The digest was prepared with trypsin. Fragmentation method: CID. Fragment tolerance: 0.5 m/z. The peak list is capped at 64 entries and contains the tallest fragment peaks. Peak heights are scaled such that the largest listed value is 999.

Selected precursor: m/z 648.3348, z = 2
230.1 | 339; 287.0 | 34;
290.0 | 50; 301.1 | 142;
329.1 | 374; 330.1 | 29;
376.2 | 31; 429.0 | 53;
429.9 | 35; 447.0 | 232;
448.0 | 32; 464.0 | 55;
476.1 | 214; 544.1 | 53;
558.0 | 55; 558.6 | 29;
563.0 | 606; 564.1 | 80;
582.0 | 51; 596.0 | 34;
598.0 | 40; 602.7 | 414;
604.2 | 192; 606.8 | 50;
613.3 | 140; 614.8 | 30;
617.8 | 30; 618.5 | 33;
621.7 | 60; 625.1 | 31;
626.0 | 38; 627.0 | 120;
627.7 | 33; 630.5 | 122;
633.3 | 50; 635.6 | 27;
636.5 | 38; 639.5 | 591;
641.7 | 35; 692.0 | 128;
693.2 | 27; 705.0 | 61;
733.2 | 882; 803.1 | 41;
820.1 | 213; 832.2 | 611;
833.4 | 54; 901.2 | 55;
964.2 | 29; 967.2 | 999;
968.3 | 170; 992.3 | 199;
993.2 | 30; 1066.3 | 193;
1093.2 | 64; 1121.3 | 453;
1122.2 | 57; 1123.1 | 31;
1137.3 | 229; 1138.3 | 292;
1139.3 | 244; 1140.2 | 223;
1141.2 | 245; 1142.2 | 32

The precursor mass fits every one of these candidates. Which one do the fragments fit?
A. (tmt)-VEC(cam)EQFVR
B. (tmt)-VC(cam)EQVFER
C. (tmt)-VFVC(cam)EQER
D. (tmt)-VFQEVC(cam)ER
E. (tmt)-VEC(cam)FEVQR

Option D. The b and y ion matches total 4 for A, 5 for B, 6 for C, 12 for D and 5 for E.

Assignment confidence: near certain
Marked peaks: 301.1 a1, 329.1 b1, 447.0 y3-17, 464.0 y3, 476.1 b2, 563.0 y4, 564.1 y4 iso1, 604.2 b3, 639.5 precursor-18^2, 692.0 y5, 693.2 y5 iso1, 733.2 b4, 803.1 y6-17, 820.1 y6, 832.2 b5, 833.4 b5 iso1, 967.2 y7, 968.3 y7 iso1, 992.3 b6, 993.2 b6 iso1, 1121.3 b7, 1122.2 b7 iso1